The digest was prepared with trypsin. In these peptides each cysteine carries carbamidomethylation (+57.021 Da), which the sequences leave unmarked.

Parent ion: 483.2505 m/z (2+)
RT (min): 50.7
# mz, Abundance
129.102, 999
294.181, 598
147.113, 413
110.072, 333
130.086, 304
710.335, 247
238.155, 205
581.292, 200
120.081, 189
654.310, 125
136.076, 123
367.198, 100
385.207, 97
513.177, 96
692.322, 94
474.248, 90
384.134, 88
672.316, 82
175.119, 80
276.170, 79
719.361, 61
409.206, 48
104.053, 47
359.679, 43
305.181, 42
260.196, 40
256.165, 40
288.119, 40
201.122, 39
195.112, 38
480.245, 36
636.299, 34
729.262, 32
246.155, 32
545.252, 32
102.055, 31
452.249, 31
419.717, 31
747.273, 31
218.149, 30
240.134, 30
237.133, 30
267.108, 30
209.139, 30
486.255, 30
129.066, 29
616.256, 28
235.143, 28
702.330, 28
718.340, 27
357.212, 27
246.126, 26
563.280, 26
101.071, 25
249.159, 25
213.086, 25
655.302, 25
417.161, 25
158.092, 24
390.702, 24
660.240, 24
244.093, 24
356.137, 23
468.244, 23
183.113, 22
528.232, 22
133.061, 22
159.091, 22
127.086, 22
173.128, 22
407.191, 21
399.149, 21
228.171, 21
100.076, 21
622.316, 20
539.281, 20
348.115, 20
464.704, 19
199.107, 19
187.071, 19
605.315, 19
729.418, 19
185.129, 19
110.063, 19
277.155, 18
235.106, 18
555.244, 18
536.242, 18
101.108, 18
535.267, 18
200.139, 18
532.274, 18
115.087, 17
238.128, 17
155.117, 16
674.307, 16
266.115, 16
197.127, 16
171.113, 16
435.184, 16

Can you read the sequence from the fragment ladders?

The precursor at m/z 483.2505 with charge 2+ has a neutral mass of 964.486 Da.

y series, C-terminal end first, starting from the mass of water plus a proton (19.018):
y1 147.113: +128.095 = K
y2 294.181: +147.068 = F
y3 409.206: +115.025 = D
y4 480.245: +71.039 = A
y5 581.292: +101.047 = T
y6 710.335: +129.043 = E
Remaining mass between the last y ion and MH+: 255.16 = a gap that may be R + V (this step gives no order)

Starting from a proton (1.007), the b series reads from the N-terminus:
b2 256.165: +255.158 = a gap that may be R + V (this step gives no order)
b3 385.207: +129.042 = E
b4 486.255: +101.048 = T
b ion 672.316: +186.061 = a gap that may be W, or A + D, or E + G (this step gives no order)
Taking water and the last b ion from MH+ leaves 275.17 = a gap that may be F + K (this step gives no order)

The steps fix [255.158]ETADFK, where a mass stands for residues that they leave open.

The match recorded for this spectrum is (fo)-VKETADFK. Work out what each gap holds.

(fo)-VK accounts for the 255.158 gap (calc. 255.158).
The whole peptide comes to 964.487 Da, against 964.486 measured.

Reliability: high
Identified fragments:
  100.076 a1
  101.108 immonium K
  102.055 immonium E
  120.081 immonium F
  129.102 y1-H2O
  130.086 y1-NH3
  147.113 y1
  187.071 internal AD
  228.171 a2
  238.155 b2-H2O
  256.165 b2
  276.170 y2-H2O
  277.155 y2-NH3
  288.119 internal TAD
  294.181 y2
  357.212 a3
  367.198 b3-H2O
  385.207 b3
  409.206 y3
  417.161 internal ETAD
  419.717 y7(2+)
  435.184 internal TADF
  468.244 b4-H2O
  474.248 precursor-H2O(2+)
  480.245 y4
  486.255 b4
  539.281 b5-H2O
  563.280 y5-H2O
  581.292 y5
  654.310 b6-H2O
  672.316 b6
  692.322 y6-H2O
  710.335 y6